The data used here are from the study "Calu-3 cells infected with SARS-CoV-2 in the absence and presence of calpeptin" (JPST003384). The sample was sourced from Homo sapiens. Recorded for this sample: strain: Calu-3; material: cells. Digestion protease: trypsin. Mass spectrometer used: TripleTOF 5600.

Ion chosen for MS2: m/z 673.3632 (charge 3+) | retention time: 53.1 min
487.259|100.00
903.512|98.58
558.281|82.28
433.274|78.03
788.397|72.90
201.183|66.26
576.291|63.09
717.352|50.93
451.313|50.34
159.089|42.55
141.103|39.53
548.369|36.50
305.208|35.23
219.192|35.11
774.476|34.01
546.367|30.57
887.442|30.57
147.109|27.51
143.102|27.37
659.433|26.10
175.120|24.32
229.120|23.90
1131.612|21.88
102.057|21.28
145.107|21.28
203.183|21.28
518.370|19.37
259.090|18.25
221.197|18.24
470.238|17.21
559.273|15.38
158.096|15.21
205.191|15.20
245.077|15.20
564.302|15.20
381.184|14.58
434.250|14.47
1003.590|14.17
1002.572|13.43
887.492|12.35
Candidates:
  [+304.2054]-QLLDEVEVATEPAGSR (confident)
Modifications: an iTRAQ 8-plex tag on the N-terminus
Elemental formula: C79[13C]7H144N23[15N]O31
Monoisotopic mass: 2017.0635 Da
Explained intensity: 51%
Source protein: Immunoglobulin-binding protein 1 (IGBP1, P78318)
Organism: Homo sapiens
Observed mass: 2017.068 Da
Interpreted peaks: y1 175.120, internal LD 229.120, internal DE 245.077, b1 433.274, y5-NH3 470.238, y5 487.259, a2 518.370, y11++ 558.281, b3 659.433, y7 717.352, b4 774.476, y8 788.397, y9 887.442, b5 903.512, b6 1002.572, b7 1131.612